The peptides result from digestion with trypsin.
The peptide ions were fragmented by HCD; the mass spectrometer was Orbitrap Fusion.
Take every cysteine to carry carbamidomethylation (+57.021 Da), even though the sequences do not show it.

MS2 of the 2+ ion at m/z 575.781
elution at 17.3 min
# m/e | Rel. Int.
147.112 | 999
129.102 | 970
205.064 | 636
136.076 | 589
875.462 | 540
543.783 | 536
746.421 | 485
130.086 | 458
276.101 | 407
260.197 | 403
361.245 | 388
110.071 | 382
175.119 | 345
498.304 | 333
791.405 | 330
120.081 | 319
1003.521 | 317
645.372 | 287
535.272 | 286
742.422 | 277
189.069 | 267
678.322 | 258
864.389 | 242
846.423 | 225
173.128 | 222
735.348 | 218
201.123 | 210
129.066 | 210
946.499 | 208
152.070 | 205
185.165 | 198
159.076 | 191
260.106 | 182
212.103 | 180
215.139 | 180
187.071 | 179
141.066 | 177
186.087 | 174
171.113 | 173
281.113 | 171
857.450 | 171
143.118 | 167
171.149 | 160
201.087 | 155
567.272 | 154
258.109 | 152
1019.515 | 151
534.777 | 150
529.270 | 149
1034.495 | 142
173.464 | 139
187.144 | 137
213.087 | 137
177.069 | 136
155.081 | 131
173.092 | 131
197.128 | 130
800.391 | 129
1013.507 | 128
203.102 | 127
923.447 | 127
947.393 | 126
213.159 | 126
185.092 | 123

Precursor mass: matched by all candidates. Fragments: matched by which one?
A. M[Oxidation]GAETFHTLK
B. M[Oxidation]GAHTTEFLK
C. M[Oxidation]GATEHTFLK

It's A: M[Oxidation]GAETFHTLK.

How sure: 0.99
Ion assignments:
147.112 → y1
129.102 → y1-H2O
205.064 → b2
875.462 → y7
543.783 → precursor-CH4SO++
746.421 → y6
130.086 → y1-NH3
276.101 → b3
260.197 → y2
361.245 → y3
110.071 → Imm-H
498.304 → y4
120.081 → Imm-F
1003.521 → y9
645.372 → y5
946.499 → y8
212.103 → b3-CH4SO
141.066 → b2-CH4SO
857.450 → y7-H2O
567.272 → precursor-NH3++
258.109 → int GAE
177.069 → a2